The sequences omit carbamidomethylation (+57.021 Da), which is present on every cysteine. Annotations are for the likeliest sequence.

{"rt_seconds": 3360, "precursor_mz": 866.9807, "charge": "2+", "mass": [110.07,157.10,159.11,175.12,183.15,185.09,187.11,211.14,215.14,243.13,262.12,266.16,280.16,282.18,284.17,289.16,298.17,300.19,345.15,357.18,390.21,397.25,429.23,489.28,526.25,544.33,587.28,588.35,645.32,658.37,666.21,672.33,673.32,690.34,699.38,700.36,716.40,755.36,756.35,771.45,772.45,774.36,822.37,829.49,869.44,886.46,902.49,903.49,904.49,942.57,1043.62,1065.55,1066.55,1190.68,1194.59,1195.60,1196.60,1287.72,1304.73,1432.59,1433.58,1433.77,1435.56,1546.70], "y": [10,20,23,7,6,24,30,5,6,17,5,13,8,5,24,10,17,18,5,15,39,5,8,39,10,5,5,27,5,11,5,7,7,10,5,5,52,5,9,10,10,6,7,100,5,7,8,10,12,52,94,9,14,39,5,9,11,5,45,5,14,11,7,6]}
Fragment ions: [(159.11, "a_2"), (175.12, "y_1"), (187.11, "b_2"), (215.14, "int. TI"), (243.13, "int. LE"), (262.12, "int. NF"), (282.18, "b_3-H2O"), (289.16, "y_2"), (300.19, "b_3"), (357.18, "int. LEN"), (390.21, "y_3"), (429.23, "b_4"), (489.28, "y_4"), (526.25, "b_5-NH3"), (588.35, "y_5"), (672.33, "b_6-H2O"), (673.32, "b_6-NH3"), (690.34, "b_6"), (699.38, "y_6-NH3"), (716.40, "y_6"), (829.49, "y_7"), (886.46, "b_8-H2O"), (942.57, "y_8"), (1043.62, "y_9"), (1190.68, "y_10"), (1304.73, "y_11"), (1433.77, "y_12")]
Hits:
1) SVLENFTILQVVTNR (confidence 0.99)
Modifications: none
Precursor mass error: -2.9 ppm
Matched intensity: 67%
Measured neutral mass: 1731.947 Da

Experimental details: The biological source of the sample is Homo sapiens. The method of fragmentation was HCD.